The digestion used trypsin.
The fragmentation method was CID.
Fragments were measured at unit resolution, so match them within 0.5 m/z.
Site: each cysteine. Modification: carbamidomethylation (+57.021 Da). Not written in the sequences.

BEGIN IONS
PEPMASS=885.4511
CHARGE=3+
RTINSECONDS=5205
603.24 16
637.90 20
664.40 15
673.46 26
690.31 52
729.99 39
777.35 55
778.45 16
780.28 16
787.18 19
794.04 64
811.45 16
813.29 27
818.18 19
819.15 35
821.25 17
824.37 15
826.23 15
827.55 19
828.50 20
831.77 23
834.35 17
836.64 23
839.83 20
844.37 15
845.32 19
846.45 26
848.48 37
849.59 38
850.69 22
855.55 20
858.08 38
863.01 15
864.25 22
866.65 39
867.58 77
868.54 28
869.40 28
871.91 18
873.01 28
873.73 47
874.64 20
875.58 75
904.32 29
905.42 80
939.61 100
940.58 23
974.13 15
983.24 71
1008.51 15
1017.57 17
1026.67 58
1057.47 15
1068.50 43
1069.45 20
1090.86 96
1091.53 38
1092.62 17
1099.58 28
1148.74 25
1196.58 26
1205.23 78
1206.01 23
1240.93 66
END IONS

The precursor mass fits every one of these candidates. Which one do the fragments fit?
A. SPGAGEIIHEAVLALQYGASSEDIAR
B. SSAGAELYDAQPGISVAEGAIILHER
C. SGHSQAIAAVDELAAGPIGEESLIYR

SPGAGEIIHEAVLALQYGASSEDIAR, option A. Count the b and y ions that match: 20 for A, 4 for B and 5 for C.

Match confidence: 0.99
Peak labels:
* 603.24 = y5
* 637.90 = b13^2+
* 673.46 = b14^2+
* 690.31 = y6
* 729.99 = b15^2+
* 777.35 = y7
* 778.45 = y7 13C
* 794.04 = b16^2+
* 848.48 = y8
* 875.58 = b17^2+
* 905.42 = y9
* 939.61 = b19^2+
* 974.13 = b20-H2O^2+
* 983.24 = b20^2+
* 1026.67 = b21^2+
* 1068.50 = y10
* 1069.45 = y10 13C
* 1090.86 = b22^2+
* 1148.74 = b23^2+
* 1196.58 = y11
* 1205.23 = b24^2+
* 1240.93 = b25^2+